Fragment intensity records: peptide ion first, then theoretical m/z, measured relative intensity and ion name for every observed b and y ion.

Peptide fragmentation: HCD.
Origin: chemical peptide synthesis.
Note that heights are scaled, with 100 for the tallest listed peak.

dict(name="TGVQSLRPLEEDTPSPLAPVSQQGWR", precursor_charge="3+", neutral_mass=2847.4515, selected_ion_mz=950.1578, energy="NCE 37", ms2=[(159.076, 5, "b2"), (175.119, 7, "y1"), (258.145, 5, "b3"), (361.198, 1, "y2"), (386.203, 2, "b4"), (418.220, 4, "y3"), (473.235, 1, "b5"), (479.249, 9, "y8++"), (514.767, 2, "y9++"), (541.304, 1, "b10++"), (546.278, 5, "y4"), (586.320, 1, "b6"), (619.836, 3, "y11++"), (663.338, 2, "b12++"), (663.352, 2, "y12++"), (674.337, 4, "y5"), (711.878, 1, "y13++"), (713.862, 2, "b13++"), (742.421, 14, "b7"), (761.369, 22, "y6"), (762.389, 7, "b14++"), (854.431, 1, "b16++"), (860.437, 8, "y7"), (952.557, 3, "b9"), (957.490, 100, "y8"), (1028.527, 29, "y9"), (1081.600, 6, "b10"), (1141.611, 9, "y10"), (1210.643, 5, "b11"), (1232.135, 1, "y22++"), (1238.664, 24, "y11"), (1296.164, 1, "y23++"), (1325.670, 36, "b12"), (1325.696, 36, "y12"), (1337.677, 1, "b25++"), (1422.749, 10, "y13"), (1426.717, 10, "b13"), (1523.770, 1, "b14"), (1523.797, 1, "y14"), (1610.802, 5, "b15"), (1891.976, 1, "b18")])

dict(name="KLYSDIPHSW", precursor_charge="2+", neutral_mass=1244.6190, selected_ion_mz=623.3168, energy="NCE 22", ms2=[(205.097, 16, "y1"), (242.186, 20, "b2"), (292.129, 38, "y2"), (405.250, 11, "b3"), (429.188, 5, "y3"), (477.756, 55, "b8++"), (492.282, 5, "b4"), (521.272, 100, "b9++"), (526.241, 70, "y4"), (559.269, 3, "y9++"), (607.309, 26, "b5"), (639.325, 31, "y5"), (720.393, 55, "b6"), (754.352, 6, "y6"), (817.445, 11, "b7"), (841.384, 26, "y7"), (954.504, 43, "b8"), (1004.447, 75, "y8"), (1041.536, 8, "b9"), (1117.531, 44, "y9")])

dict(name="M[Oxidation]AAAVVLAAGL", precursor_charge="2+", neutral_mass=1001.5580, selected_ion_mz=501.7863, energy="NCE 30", ms2=[(132.102, 100, "y1"), (189.123, 55, "y2"), (460.222, 16, "b5"), (559.291, 37, "b6"), (672.375, 21, "b7"), (743.412, 30, "b8")])

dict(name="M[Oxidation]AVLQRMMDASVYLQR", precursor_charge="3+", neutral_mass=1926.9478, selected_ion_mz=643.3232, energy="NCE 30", ms2=[(175.119, 7, "y1"), (219.080, 26, "b2"), (303.178, 4, "y2"), (318.148, 27, "b3"), (339.700, 1, "y5++"), (358.200, 7, "b6++"), (416.262, 8, "y3"), (423.720, 2, "b7++"), (546.754, 9, "b9++"), (579.325, 35, "y4"), (582.272, 3, "b10++"), (678.393, 10, "y5"), (685.339, 11, "y11++"), (715.392, 2, "b6"), (749.369, 30, "y12++"), (765.425, 18, "y6"), (805.911, 100, "y13++"), (836.462, 14, "y7"), (846.432, 8, "b7"), (855.445, 71, "y14++"), (890.964, 24, "y15++"), (951.489, 15, "y8"), (1082.530, 2, "y9")])

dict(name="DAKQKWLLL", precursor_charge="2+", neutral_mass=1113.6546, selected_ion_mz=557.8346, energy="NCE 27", ms2=[(132.102, 14, "y1"), (187.071, 16, "b2"), (245.186, 66, "y2"), (315.166, 8, "b3"), (358.270, 3, "y3"), (379.203, 3, "b6++"), (435.745, 30, "b7++"), (443.225, 16, "b4"), (464.803, 44, "y7++"), (492.287, 100, "b8++"), (500.321, 48, "y8++"), (544.349, 4, "y4"), (571.320, 14, "b5"), (672.444, 19, "y5"), (757.399, 17, "b6"), (800.503, 26, "y6"), (870.483, 65, "b7"), (928.598, 10, "y7"), (983.567, 14, "b8")])

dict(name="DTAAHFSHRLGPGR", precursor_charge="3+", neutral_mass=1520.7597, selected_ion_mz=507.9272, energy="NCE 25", ms2=[(175.119, 8, "y1"), (217.082, 23, "b2"), (288.119, 15, "b3"), (359.156, 13, "b4"), (386.215, 4, "y4"), (396.733, 5, "y7++"), (440.249, 31, "y8++"), (496.215, 17, "b5"), (512.241, 6, "b9++"), (513.783, 78, "y9++"), (582.313, 100, "y10++"), (617.831, 74, "y11++"), (643.283, 5, "b6"), (653.350, 85, "y12++"), (674.331, 5, "b13++")])

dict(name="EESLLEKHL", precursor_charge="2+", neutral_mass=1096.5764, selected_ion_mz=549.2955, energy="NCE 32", ms2=[(132.102, 7, "y1"), (259.092, 36, "b2"), (269.161, 100, "y2"), (320.195, 8, "y5++"), (346.124, 20, "b3"), (376.737, 13, "y6++"), (397.256, 37, "y3"), (420.253, 38, "y7++"), (459.209, 6, "b4"), (483.748, 23, "b8++"), (484.774, 13, "y8++"), (526.298, 64, "y4"), (572.293, 3, "b5"), (639.382, 96, "y5"), (701.335, 1, "b6"), (752.466, 24, "y6"), (829.430, 2, "b7"), (839.499, 71, "y7"), (966.489, 4, "b8"), (968.541, 5, "y8")])

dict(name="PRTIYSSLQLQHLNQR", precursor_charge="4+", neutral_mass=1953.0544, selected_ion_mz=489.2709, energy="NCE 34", ms2=[(175.119, 50, "y1"), (234.650, 6, "b4++"), (254.161, 16, "b2"), (303.178, 10, "y2"), (334.185, 36, "y5++"), (355.209, 28, "b3"), (359.698, 5, "b6++"), (398.215, 11, "y6++"), (403.214, 7, "b7++"), (417.220, 42, "y3"), (454.757, 19, "y7++"), (468.293, 100, "b4"), (518.786, 32, "y8++"), (530.305, 50, "y4"), (551.302, 6, "b14+++"), (575.328, 25, "y9++"), (618.844, 36, "y10++"), (631.356, 38, "b5"), (662.360, 38, "y11++"), (667.363, 93, "y5"), (718.388, 16, "b6"), (795.422, 46, "y6"), (805.420, 23, "b7"), (890.479, 11, "b15++"), (908.506, 32, "y7"), (918.504, 5, "b8"), (1036.565, 14, "y8")])